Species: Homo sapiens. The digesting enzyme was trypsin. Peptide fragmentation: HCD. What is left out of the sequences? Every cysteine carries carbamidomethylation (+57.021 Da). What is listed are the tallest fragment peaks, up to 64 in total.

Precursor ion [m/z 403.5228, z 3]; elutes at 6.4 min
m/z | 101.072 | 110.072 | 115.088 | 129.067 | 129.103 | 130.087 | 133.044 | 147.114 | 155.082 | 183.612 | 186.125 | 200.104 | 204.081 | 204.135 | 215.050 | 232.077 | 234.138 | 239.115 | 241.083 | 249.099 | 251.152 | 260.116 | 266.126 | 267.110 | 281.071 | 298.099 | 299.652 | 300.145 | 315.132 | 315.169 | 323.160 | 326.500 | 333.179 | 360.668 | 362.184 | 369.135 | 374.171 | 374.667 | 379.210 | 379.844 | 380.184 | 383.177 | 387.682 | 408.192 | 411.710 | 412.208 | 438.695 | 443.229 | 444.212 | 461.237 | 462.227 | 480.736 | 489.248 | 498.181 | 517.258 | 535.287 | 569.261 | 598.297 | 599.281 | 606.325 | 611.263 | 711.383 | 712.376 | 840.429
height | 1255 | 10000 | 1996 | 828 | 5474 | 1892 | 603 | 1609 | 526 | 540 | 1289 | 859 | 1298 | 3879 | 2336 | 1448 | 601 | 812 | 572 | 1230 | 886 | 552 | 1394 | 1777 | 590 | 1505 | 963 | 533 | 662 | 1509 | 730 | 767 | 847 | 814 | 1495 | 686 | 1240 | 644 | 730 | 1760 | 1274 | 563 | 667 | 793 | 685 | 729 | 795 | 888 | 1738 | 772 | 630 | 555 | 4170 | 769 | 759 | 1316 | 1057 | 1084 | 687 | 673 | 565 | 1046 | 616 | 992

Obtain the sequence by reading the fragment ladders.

Neutral precursor mass: 1207.547 Da, from m/z 403.5228 at charge 3+.

y series, read from the C-terminus, starting from water plus a proton (19.018):
y1 147.114: +128.096 = K
y2 204.135: +57.021 = G
y3 333.179: +129.044 = E
y4 461.237: +128.058 = Q
y5 598.297: +137.060 = H
y6 711.383: +113.086 = L/I
y7 840.429: +129.046 = possibly E
Last y ion to whole peptide (MH+): 368.12 = residues left unassigned

b series, read from the N-terminus, beginning at a proton (1.007):
b2 232.077: +231.070 = a gap that could be A + C(+57.02)
b3 369.135: +137.058 = H
b4 498.181: +129.046 = possibly E
b5 611.263: +113.082 = L/I

Sequence with mass gaps: <231.070>H<129.046>LHQEGK. L = Leu or Ile.

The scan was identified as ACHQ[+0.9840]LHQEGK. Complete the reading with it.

231.070 Da is AC[+57.0215], whose residues add up to 231.068.
129.046 Da is Q[+0.9840], whose residues add up to 129.043.
Total: 1207.540 Da calculated, 1207.547 Da from the precursor.

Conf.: firm
Fragment matches:
y1	147.114
y2	204.135
y3	333.179
y4	461.237
y5	598.297
y5²⁺	299.652
y6	711.383
y7	840.429
y8²⁺	489.248
y8³⁺	326.500
y9²⁺	569.261
y9³⁺	379.844
b2	232.077
b3	369.135
b4	498.181
b5	611.263
b6²⁺	374.667
b7²⁺	438.695
y1-H2O	129.103
y1-NH3	130.087
y2-H2O	186.125
y3-H2O	315.169
y4-H2O	443.229
y4-NH3	444.212
y7-H2O²⁺	411.710
y7-NH3²⁺	412.208
y8-NH3²⁺	480.736
b4-NH3²⁺	241.083
a2	204.081
internal-HQ[+0.9840]-CO	239.115
internal-LH	251.152
internal-HQ	266.126
internal-HQ[+0.9840]	267.110
internal-CH	298.099
internal-QEG	315.132
internal-LHQ	379.210
internal-HQ[+0.9840]LH	517.258
Q immonium	101.072
H immonium	110.072
C(cam) immonium	133.044